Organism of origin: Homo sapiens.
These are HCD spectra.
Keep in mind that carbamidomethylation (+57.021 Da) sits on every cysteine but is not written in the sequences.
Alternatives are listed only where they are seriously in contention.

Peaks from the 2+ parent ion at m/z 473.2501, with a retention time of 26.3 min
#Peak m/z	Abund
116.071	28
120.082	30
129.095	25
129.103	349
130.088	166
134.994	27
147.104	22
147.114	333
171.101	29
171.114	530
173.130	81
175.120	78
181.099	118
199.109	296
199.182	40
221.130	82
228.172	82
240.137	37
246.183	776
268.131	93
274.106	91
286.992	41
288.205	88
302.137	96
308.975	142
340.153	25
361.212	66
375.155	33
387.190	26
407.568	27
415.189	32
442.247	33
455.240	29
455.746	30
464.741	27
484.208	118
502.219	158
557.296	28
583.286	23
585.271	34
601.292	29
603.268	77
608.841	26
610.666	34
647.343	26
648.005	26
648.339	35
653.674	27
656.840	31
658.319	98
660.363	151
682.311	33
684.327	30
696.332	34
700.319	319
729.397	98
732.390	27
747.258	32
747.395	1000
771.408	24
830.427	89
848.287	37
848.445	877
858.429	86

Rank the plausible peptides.
#1 PTSGELDVK (99%)

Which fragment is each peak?
y7 747.395
y8 848.445
y2 246.183
a2 171.114
y1-H2O 129.103
y1 147.114
b7 700.319
b2 199.109
y1-NH3 130.088
y6 660.363
b2-H2O 181.099
b3-H2O 268.131
internal-SGE 274.106
y8-H2O 830.427
y2-H2O 228.172
y3 361.212
b7-H2O 682.311
internal-TSGE 375.155
internal-GELD 415.189
precursor-NH3++ 464.741
internal-SGEL 387.190